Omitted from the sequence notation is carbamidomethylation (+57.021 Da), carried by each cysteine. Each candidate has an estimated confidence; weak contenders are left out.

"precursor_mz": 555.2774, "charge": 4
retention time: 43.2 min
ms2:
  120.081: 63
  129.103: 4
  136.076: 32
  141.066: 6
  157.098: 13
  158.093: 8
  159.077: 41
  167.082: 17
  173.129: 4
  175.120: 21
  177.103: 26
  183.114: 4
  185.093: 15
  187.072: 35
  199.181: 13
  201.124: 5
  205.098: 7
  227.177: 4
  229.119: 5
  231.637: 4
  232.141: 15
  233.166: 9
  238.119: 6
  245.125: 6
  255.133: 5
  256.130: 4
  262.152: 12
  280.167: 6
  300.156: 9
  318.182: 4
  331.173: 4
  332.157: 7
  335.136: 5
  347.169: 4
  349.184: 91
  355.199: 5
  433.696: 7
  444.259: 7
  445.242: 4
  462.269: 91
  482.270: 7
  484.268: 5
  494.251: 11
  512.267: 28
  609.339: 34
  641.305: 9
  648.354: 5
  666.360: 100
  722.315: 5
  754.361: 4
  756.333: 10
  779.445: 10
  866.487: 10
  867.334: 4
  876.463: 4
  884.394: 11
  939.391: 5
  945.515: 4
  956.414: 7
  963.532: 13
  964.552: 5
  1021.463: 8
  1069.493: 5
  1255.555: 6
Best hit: DALDSGKYNGYAPSIGFLSSR [almost certain]
PTMs: none
From protein: Tyrosine aminotransferase (TAT, P17735)
Protein's organism: Homo sapiens
Precursor neutral mass: 2217.080 Da
Order not shown by the fragments: D1-A2, D4-G10, Y11-A12, P13-S14
Peak identities: {"666.360": "y6", "349.184": "y3", "462.269": "y4", "120.081": "Imm-F", "159.077": "a2", "187.072": "b2", "609.339": "y5", "136.076": "Imm-Y", "177.103": "int. GF-CO", "175.120": "y1", "167.082": "int. PS-H2O", "185.093": "int. PS", "963.532": "y9", "157.098": "int. PS-CO", "262.152": "y2", "779.445": "y7", "300.156": "b3", "158.093": "y1-NH3", "1021.463": "b10", "205.098": "int. GF", "444.259": "y4-H2O", "482.270": "y9++", "332.157": "y3-NH3", "1255.555": "b12", "245.125": "y2-NH3", "238.119": "int. APS-H2O", "355.199": "int. PSIG", "229.119": "int. LD", "648.354": "y6-H2O", "201.124": "int. SI", "335.136": "int. YNG", "173.129": "int. SI-CO", "231.637": "y4++", "183.114": "int. SI-H2O", "318.182": "int. IGF", "445.242": "y4-NH3", "331.173": "y3-H2O", "256.130": "int. APS", "945.515": "y9-H2O"}

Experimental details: In terms of species, the sample is from Homo sapiens. Proteolysis: trypsin. Fragmentation | HCD.